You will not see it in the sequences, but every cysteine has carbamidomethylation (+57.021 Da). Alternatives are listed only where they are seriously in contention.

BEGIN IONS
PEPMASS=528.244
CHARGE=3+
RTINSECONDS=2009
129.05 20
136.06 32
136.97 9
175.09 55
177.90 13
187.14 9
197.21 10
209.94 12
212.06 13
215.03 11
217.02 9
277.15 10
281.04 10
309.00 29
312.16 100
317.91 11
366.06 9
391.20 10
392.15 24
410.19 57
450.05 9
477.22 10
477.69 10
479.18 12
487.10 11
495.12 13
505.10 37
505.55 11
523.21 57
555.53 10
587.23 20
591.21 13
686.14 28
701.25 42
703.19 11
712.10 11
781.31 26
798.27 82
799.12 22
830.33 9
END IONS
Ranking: {"(carb)-GAHTLYVPNCDHR": "good"}
Modifications: carbamylation on the N-terminus; Bond coverage: 8 of 12; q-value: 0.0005
Ions assigned: 136.06 [immonium Y], 175.09 [y1], 281.04 [a3], 309.00 [b3], 312.16 [y2], 392.15 [b4-H2O or y9+++], 410.19 [b4], 523.21 [b5], 587.23 [y4], 701.25 [y5], 781.31 [y6-NH3], 798.27 [y6], 799.12 [y6 M+1]

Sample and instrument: Protease: trypsin. Which fragmentation method? HCD. Fragment m/z values are accurate only to about 0.5.